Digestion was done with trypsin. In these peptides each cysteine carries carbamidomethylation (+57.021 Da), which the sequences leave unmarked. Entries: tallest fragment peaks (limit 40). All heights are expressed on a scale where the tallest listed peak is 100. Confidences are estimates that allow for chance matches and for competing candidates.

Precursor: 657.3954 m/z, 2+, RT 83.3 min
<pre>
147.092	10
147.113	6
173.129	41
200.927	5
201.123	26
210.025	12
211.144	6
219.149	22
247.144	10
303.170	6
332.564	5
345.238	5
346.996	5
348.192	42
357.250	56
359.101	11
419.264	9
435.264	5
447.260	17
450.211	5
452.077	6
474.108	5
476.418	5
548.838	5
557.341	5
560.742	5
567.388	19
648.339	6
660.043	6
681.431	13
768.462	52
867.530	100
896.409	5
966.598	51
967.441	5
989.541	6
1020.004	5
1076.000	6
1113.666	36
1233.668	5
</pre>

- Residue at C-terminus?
  K (lysine).

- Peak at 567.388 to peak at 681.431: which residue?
  The two peaks differ by 114.043; this matches asparagine (N), residue mass 114.043.

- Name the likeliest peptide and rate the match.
  SLFVVSNPIPIK 99%

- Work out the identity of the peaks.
  867.53: y8
357.25: y3
768.46: y7
966.60: y9
348.19: b3
173.13: a2
1113.67: y10
201.12: b2
219.15: internal FV-CO
567.39: y5
447.26: b4
681.43: y6
247.14: internal FV
419.26: a4
147.11: y1
211.14: internal PI
557.34: y10^2

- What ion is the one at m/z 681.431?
  The signal at m/z 681.431 corresponds to y6, namely the last 6 residues (NPIPIK), charge 1+.